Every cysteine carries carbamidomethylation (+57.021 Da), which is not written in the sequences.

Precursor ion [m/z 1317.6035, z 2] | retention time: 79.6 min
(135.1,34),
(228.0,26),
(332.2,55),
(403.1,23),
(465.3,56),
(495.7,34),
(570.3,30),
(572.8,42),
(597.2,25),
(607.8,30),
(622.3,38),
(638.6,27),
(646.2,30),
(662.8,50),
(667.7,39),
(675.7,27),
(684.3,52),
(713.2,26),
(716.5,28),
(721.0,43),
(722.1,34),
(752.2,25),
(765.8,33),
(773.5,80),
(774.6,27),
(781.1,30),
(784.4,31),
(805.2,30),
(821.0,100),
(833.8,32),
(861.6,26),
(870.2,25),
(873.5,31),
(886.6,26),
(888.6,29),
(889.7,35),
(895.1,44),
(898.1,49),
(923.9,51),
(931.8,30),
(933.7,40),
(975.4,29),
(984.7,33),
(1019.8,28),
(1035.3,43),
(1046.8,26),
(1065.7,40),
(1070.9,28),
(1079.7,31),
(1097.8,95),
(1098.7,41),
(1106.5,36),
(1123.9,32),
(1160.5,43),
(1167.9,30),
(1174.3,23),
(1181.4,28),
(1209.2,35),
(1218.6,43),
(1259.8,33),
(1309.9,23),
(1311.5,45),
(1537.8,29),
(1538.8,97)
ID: HLVDDGFTVLPYCNDDPVICER (prob. 0.90)
Error: +1.3 ppm
Explained intensity: 23%
Bond coverage: 7 of 21
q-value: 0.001
Organism: Methylorubrum extorquens
Precursor neutral mass: 2633.192 Da
Order taken from the database: H1-D4, D5-F7, T8-V9, Y12-D15, P17-R22
Ion assignments: 1097.8: b(10) | 773.5: y(6) | 465.3: b(4) | 332.2: b(3)-H2O | 721.0: y(11) 2+ | 1098.7: b(10) isotope | 984.7: b(9) | 784.4: b(7) | 1079.7: b(10)-H2O | 1537.8: y(12) | 888.6: y(7) | 774.6: y(6) isotope

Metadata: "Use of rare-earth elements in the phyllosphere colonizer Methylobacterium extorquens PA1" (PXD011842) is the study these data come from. Derived from Methylorubrum extorquens PA1. Conditions of this sample: strain: PA1; material: bacterial cells. The protease here was trypsin. The mass spectrometer used was Orbitrap Fusion, with HCD as the fragmentation method. MS2 resolution: low (0.5 m/z tolerance).